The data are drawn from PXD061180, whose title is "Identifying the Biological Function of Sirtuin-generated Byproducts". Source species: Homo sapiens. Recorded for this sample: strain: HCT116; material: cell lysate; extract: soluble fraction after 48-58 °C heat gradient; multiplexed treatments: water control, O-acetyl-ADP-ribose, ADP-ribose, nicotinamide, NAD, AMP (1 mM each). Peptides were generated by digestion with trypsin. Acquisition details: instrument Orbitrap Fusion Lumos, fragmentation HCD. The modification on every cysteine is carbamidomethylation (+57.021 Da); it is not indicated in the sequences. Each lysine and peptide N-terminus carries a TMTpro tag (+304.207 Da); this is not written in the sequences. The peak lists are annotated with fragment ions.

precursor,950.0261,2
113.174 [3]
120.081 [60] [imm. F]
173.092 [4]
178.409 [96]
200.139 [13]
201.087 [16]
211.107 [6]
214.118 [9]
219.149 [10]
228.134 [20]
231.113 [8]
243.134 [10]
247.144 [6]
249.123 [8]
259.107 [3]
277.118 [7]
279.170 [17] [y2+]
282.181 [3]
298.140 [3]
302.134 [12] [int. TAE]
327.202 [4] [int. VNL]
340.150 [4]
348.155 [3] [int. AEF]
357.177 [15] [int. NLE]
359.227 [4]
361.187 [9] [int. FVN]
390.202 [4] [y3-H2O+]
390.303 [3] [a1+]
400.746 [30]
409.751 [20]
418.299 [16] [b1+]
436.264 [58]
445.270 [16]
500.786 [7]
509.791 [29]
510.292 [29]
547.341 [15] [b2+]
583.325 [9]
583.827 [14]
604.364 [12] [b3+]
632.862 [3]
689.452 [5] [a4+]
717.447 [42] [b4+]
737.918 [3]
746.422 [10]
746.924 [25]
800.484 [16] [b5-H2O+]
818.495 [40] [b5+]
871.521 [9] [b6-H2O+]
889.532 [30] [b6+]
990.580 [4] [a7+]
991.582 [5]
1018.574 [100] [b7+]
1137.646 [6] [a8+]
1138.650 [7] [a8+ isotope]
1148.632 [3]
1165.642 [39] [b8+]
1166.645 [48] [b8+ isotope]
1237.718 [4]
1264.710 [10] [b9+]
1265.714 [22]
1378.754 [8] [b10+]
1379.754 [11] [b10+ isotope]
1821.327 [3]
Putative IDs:
#1 IEGLTAEFVNLEFL - confident, 99%
Mods: only the fixed ones
Formula: C83[13C]7H140N16[15N]2O26
Calculated mass: 1898.0362 Da
Precursor error: +0.8 ppm
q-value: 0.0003
Source protein: Acidic leucine-rich nuclear phosphoprotein 32 family member B (ANP32B, Q92688)
Neutral mass: 1898.038 Da
Peptide ends: one end was not made by the enzyme